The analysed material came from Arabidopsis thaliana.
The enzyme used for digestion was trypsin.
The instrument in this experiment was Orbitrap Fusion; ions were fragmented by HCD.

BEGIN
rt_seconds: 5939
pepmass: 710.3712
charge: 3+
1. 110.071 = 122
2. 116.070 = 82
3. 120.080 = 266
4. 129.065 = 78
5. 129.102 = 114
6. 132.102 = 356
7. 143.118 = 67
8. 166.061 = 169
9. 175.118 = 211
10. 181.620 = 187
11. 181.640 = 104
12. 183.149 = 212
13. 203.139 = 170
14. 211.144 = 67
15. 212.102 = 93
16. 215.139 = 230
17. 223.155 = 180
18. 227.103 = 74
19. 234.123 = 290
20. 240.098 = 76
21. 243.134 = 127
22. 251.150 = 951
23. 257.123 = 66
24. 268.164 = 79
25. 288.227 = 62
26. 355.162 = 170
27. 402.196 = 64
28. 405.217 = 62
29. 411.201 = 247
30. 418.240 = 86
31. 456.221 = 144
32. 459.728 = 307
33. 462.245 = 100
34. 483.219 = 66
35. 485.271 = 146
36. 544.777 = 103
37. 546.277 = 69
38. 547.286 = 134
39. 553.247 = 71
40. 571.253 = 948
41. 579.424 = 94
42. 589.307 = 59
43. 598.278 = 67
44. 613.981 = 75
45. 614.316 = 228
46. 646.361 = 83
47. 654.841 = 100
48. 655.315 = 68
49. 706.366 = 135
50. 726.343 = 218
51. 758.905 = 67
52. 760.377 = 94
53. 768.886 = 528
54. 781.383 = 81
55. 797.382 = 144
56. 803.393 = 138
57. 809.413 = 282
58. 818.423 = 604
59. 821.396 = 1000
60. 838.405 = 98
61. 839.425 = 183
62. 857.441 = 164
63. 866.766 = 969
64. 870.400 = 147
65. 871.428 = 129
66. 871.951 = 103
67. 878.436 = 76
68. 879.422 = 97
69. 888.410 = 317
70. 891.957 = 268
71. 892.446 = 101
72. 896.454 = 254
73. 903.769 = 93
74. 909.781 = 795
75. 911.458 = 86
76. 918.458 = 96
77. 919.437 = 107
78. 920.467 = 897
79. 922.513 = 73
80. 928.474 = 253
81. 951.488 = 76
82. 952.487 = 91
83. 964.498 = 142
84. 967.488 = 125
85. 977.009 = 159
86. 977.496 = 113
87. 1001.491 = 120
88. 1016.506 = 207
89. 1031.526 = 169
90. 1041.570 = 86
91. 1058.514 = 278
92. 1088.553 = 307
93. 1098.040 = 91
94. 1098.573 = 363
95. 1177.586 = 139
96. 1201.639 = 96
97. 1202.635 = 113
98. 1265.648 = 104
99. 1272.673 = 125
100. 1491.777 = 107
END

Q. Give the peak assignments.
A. 132.102 = y1 | 203.139 = y2 | 614.316 = y6 | 857.441 = y8 | 928.474 = y9 | 1041.570 = y10 | 1098.573 = y11 | 251.150 = b2 | 462.245 = b5 | 706.366 = b7 | 821.396 = b8 | 411.201 = b8^2 | 918.458 = b9 | 459.728 = b9^2 | 1031.526 = b10 | 1088.553 = b11 | 544.777 = b11^2 | 1201.639 = b12 | 1272.673 = b13 | 839.425 = y8-H2O | 911.458 = y9-NH3 | 456.221 = y9-NH3^2 | 803.393 = b8-H2O | 402.196 = b8-H2O^2 | 223.155 = a2 | 212.102 = int PGG | 257.123 = int QGA | 268.164 = int PLG | 355.162 = int PEQ | 483.219 = int PEQGA | 571.253 = int PGGPFD | 110.071 = imm(H) | 120.080 = imm(F) | 1202.635 = b12 13C

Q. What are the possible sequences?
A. LHPGGPFDPLGLAKDPEQGAL
ID confidence: confident

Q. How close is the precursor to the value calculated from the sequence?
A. Error -1.7 ppm vs. calculated m/z 710.3724.